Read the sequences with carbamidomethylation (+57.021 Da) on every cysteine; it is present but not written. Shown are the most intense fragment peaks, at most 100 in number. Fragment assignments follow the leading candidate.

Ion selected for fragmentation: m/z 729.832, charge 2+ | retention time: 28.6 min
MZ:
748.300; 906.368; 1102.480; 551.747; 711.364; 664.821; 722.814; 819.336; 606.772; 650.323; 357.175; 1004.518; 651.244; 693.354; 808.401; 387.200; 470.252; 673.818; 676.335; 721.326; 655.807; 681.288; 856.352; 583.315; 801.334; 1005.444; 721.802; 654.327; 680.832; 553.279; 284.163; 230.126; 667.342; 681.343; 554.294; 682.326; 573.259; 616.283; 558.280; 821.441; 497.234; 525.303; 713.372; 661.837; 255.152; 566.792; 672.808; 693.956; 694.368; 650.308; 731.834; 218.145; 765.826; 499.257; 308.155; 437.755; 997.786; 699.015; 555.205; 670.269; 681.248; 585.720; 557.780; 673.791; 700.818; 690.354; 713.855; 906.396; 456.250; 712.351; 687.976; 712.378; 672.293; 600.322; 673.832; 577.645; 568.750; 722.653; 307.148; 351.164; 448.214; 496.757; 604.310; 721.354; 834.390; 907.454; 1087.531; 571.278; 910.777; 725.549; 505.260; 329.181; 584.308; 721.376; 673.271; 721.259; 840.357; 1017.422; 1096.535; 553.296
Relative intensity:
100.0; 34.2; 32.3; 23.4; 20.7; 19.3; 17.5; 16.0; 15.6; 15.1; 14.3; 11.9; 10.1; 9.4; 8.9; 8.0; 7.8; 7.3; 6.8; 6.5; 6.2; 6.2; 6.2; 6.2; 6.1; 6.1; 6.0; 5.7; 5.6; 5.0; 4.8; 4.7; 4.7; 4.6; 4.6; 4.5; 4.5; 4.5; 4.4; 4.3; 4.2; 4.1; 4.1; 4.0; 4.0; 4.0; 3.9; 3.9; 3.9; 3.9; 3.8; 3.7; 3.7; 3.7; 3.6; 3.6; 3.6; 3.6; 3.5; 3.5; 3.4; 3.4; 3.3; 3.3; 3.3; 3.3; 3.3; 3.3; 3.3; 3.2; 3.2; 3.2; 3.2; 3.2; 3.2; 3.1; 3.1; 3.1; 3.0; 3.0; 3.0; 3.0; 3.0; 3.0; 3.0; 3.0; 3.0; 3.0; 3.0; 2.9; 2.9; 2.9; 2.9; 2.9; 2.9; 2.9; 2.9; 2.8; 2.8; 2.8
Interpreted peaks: a3 329.18, b3 357.18, y3 387.20, a5 525.30, y10^2 551.75, b5 553.30, y11-H3PO4^2 566.79, y11-H2O^2 606.77, y6-H3PO4 650.32, y5 651.24, b7-H2O 693.35, b7 711.36, y7-H3PO4 721.35, y6 748.30, y7 819.34, y8 906.37, y9-H3PO4 907.45, y10-H3PO4 1004.52, y9 1005.44, y10 1102.48
Call: LDQPVSAPPS[+79.9663]PRD - almost certain, 99%
Molecular formula: C59H96N17O24P | Backbone bonds with an ion: 7 of 12 | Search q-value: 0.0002 | Species: Homo sapiens | Neutral mass: 1457.649 Da | Cleavage: one end was not made by the enzyme | Residues whose order the peaks leave open: L1-Q3, P9-S10, P11-D13

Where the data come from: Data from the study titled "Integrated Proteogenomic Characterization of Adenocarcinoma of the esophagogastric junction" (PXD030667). This sample is of Homo sapiens origin. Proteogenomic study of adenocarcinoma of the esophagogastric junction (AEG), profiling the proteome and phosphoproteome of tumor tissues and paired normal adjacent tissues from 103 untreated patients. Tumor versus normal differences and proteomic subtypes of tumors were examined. The enzyme used for digestion was trypsin. The instrument used was autoflex.